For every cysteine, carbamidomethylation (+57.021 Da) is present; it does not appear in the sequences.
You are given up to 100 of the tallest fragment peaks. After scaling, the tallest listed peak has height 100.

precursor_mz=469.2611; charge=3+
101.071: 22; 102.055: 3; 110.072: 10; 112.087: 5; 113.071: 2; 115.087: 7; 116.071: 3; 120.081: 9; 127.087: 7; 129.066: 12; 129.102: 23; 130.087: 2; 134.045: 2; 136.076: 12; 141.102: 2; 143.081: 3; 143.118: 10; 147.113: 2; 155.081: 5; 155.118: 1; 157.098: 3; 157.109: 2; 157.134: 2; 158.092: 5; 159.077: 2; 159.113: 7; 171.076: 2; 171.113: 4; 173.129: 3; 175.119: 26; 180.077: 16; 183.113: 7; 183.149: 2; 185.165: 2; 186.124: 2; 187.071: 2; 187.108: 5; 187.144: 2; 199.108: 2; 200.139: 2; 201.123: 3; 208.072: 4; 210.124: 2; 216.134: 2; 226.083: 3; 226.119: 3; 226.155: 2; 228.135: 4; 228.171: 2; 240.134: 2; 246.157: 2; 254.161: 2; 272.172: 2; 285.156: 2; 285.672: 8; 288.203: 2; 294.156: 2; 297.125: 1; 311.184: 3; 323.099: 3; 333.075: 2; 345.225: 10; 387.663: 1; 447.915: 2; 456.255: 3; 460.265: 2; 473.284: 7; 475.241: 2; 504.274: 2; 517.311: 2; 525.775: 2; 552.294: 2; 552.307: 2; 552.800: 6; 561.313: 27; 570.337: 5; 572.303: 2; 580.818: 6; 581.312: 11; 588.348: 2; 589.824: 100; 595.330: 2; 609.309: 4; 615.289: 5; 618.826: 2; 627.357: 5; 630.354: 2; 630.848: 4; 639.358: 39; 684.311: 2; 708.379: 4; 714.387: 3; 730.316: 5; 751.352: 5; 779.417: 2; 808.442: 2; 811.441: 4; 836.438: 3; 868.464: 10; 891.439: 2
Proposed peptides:
* GAVGPRGPSGPQGIR	0.99
PTMs: none; Molecular formula: C59H100N22O18; Monoisotopic mass: 1404.7586 Da; Precursor mass error: +2.0 ppm; Intensity explained: 69%; Protein match: Collagen alpha-2(I) chain (COL1A2, P08123); Species: Homo sapiens; Neutral mass: 1404.761 Da
Peak identities:
101.071,a2
112.087,immonium R-NH3
127.087,internal GP-CO
129.066,b2
129.102,internal VG-CO
143.118,internal AV-CO
155.081,internal GP
157.098,internal VG
157.109,y1-H2O
158.092,y1-NH3
171.113,internal AV
175.119,y1
200.139,a3
210.124,b3-H2O
226.119,internal PQ
228.135,b3
254.161,internal PR
285.156,b4
285.672,y5 2+
288.203,y2
311.184,internal GPR
345.225,y3
456.255,y4-NH3
473.284,y4
504.274,y10-NH3 2+
552.307,y11-H2O 2+
552.800,y11-NH3 2+
561.313,y11 2+
570.337,y5
580.818,y12-H2O 2+
581.312,y12-NH3 2+
589.824,y12 2+
595.330,b7
627.357,y6
630.354,y13-H2O 2+
630.848,y13-NH3 2+
639.358,y13 2+
714.387,y7
779.417,b9
808.442,a10
811.441,y8
836.438,b10
868.464,y9

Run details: The sample material stems from Homo sapiens. Experimental condition: method: Q Exactive, nanoUPLC C18, data-dependent MS/MS; material: archaeological dental calculus; extract: FASP tryptic peptides. These are HCD spectra.